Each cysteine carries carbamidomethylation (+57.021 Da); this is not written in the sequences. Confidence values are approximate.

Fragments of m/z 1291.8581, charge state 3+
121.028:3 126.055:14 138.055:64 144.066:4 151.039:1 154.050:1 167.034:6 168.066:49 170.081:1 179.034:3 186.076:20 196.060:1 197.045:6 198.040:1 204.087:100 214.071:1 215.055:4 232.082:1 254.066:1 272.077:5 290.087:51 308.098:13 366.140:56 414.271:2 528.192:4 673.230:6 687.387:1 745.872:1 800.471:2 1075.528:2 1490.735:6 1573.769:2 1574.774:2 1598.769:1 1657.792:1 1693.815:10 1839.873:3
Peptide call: N[Glycan:HexNAc4Hex5Fuc1NeuGc2]STLCDLCIGPLK (0.90)
Mods: an N-glycan of composition HexNAc4Hex5Fuc1NeuGc2 on N1
Theoretical neutral mass: 3872.5471 Da
Matched intensity: 86%
Bonds covered: 4 of 12
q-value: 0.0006
Precursor neutral mass: 3872.552 Da
Assigned peaks:
204.087	oxonium HexNAc
138.055	oxonium HexNAc fragment
366.140	oxonium HexHexNAc
290.087	oxonium NeuGc-H2O
168.066	oxonium HexNAc-2H2O
186.076	oxonium HexNAc-H2O
308.098	oxonium NeuGc
1693.815	Y1
1490.735	Y0
528.192	oxonium Hex2HexNAc
144.066	oxonium HexNAc fragment
1839.873	Y1+Fuc
414.271	y4
1075.528	y9
800.471	y7
687.387	y6
745.872	Y0 2+

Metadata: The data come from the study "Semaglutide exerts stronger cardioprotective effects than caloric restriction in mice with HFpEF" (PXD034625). Sample from Mus musculus. The protease here was trypsin. Fragmentation = HCD.